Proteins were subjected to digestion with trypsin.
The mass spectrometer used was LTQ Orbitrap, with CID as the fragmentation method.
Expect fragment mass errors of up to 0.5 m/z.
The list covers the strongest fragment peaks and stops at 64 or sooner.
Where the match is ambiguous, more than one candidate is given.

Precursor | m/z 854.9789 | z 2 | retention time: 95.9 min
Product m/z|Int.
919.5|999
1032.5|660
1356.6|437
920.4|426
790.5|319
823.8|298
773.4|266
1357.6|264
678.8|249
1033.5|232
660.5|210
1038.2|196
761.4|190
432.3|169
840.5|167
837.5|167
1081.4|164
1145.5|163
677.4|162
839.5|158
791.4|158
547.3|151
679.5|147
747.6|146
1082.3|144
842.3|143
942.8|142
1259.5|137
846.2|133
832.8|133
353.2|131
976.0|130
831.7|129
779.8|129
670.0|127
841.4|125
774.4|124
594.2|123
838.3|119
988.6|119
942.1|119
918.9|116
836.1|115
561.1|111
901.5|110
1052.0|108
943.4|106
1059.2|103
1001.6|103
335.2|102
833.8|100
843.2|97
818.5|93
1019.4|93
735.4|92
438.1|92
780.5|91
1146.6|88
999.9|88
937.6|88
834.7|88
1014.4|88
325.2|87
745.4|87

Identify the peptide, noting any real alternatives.
(-17.03)-QKLPNLLGTSIEGVEK (prob. 99%)

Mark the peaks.
ion	m/z
a3	325.2
b3-H2O	335.2
b3	353.2
y4 or b4-H2O	432.3
b5-NH3	547.3
b6-NH3	660.5
b6	677.4
y14^2	735.4
y7	761.4
b7-NH3	773.4
b7-NH3 iso1	774.4
b7	790.5
b7 iso1	791.4
p-H2O^2	846.2
y9-H2O	901.5
y9	919.5
y9 iso1	920.4
y10	1032.5
y10 iso1	1033.5
y11	1145.5
y11 iso1	1146.6
y13	1356.6
y13 iso1	1357.6